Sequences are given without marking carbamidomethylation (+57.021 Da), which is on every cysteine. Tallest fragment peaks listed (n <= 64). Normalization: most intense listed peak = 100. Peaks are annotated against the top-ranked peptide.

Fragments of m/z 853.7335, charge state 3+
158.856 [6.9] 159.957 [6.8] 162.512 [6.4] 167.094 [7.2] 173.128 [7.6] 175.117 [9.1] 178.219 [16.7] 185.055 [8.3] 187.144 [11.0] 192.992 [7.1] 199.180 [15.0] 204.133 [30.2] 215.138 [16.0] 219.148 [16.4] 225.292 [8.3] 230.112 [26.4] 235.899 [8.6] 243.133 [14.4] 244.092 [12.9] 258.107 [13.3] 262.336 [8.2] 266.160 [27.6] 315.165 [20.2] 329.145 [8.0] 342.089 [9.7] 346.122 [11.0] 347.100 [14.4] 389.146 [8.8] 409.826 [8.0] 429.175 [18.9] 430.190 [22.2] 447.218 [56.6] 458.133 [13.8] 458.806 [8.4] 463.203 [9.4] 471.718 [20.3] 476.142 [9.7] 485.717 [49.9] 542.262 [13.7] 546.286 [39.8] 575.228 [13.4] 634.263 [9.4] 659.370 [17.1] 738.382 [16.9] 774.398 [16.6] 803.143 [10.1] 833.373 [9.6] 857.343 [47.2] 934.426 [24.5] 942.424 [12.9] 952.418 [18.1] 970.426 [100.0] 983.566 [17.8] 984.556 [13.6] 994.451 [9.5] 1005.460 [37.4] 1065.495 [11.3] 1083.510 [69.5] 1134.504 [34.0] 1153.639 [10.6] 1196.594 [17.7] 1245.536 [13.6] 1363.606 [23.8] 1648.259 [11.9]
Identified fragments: 167.094 is y(3)++ | 187.144 is int IT-CO | 204.133 is y(2) | 215.138 is int IT | 230.112 is int TQ | 243.133 is int EL | 244.092 is int NE | 258.107 is int QE | 266.160 is b(2) | 315.165 is y(3)-H2O | 329.145 is int QEA | 346.122 is int SEE | 347.100 is int ACD | 389.146 is int CDI | 429.175 is b(7)++ | 430.190 is y(4)-NH3 | 447.218 is y(4) | 476.142 is int EACD | 485.717 is b(8)++ | 542.262 is b(9)++ | 546.286 is y(5) | 659.370 is y(6) | 774.398 is y(7) | 857.343 is b(7) | 934.426 is y(8) | 952.418 is b(8)-H2O | 970.426 is b(8) | 1005.460 is y(9) | 1065.495 is b(9)-H2O | 1083.510 is b(9) | 1134.504 is y(10) | 1196.594 is b(10) | 1245.536 is y(11)-NH3 | 1363.606 is y(12)
What it could be:
1. HKMDSEELIITQEACDIVNEGK (99%)
Modified residues: only the fixed ones | Calculated mass: 2558.1993 Da | Precursor error: -8.0 ppm | Share of listed intensity explained: 72% | Bonds covered: 14 of 21 | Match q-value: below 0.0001 | Source protein: S-adenosylmethionine:tRNA ribosyltransferase-isomerase (queA, A5FMM5)

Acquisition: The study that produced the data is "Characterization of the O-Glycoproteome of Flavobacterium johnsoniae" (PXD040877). Source species: Flavobacterium johnsoniae UW101. Proteolytic enzyme: trypsin. Acquisition was done on Orbitrap Fusion Lumos.